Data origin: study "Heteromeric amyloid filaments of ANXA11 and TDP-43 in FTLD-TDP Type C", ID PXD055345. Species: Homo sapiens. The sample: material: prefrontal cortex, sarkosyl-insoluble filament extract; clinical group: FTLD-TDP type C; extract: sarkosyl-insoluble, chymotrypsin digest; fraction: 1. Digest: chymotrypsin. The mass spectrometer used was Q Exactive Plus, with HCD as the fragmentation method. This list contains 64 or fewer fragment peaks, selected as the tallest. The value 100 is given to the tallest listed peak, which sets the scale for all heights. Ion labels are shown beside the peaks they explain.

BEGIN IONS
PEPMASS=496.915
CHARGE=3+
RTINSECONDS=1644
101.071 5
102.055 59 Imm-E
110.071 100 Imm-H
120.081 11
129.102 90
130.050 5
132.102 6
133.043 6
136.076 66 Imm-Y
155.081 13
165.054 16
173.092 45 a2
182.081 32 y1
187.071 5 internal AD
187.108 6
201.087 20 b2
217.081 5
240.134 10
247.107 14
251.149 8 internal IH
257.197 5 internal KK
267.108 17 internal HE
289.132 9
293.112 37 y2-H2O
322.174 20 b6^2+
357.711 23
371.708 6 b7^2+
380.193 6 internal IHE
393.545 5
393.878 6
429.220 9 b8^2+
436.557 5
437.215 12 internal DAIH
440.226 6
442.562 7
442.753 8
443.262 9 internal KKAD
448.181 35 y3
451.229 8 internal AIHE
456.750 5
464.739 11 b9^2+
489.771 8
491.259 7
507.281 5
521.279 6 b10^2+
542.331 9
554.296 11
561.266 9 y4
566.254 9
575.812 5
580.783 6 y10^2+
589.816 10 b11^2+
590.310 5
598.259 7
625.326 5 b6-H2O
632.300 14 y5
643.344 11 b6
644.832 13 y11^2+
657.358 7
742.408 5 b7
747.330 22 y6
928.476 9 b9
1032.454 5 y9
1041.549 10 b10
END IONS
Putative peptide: AEKKADVDAIHEY
Confidence: 0.99
Lower-ranked matches: none in contention
Modified residues: none
Chemical formula: C65H101N17O23
Intensity explained: 65%
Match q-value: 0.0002
Measured neutral mass: 1487.723 Da